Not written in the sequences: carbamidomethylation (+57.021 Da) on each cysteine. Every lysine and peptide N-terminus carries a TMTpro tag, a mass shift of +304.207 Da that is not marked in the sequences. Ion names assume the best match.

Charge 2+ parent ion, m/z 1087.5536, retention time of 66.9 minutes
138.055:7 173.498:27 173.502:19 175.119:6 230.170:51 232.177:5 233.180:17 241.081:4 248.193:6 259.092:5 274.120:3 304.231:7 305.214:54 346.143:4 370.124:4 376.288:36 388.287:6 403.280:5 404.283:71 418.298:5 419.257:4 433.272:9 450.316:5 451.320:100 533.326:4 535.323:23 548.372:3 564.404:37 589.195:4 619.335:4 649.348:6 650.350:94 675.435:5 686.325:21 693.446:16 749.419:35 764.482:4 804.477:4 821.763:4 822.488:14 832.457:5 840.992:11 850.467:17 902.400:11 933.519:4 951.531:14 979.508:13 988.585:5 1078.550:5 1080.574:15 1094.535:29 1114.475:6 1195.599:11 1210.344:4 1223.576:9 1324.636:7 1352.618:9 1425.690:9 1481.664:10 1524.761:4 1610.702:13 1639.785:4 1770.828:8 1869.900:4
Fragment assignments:
* 241.081 = EE-H2O internal
* 259.092 = EE internal
* 305.214 = tag ion
* 346.143 = MDV internal
* 376.288 = a1
* 404.283 = b1
* 451.320 = y1
* 535.323 = b2
* 564.404 = y2
* 650.350 = b3
* 675.435 = y3-H2O
* 693.446 = y3
* 749.419 = b4
* 804.477 = y4-H2O
* 822.488 = y4
* 832.457 = b5-H2O
* 850.467 = b5
* 933.519 = y5-H2O
* 951.531 = y5
* 979.508 = b6
* 1078.550 = precursor-H2O 2+
* 1080.574 = y6
* 1094.535 = b7
* 1195.599 = y7
* 1223.576 = b8
* 1324.636 = y8
* 1352.618 = b9
* 1425.690 = y9
* 1481.664 = b10
* 1524.761 = y10
* 1610.702 = b11
* 1639.785 = y11
* 1770.828 = y12
Putative IDs:
  VMDVTEDEEEEIK (confidence 99%)
PTMs: only the fixed ones | Molecular formula: C80[13C]14H154N16[15N]4O35S | Calculated mass: 2173.0957 Da | Explained intensity: 71% | Bonds covered: 12 of 12 | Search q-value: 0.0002 | Observed mass: 2173.093 Da | Residues the ladder does not order: none

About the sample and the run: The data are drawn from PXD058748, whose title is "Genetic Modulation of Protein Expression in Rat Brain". Sample organism: Rattus norvegicus. Conditions of this sample: material: whole brain. The enzyme used for digestion was trypsin. Mass spectrometer Orbitrap Fusion, fragmentation HCD.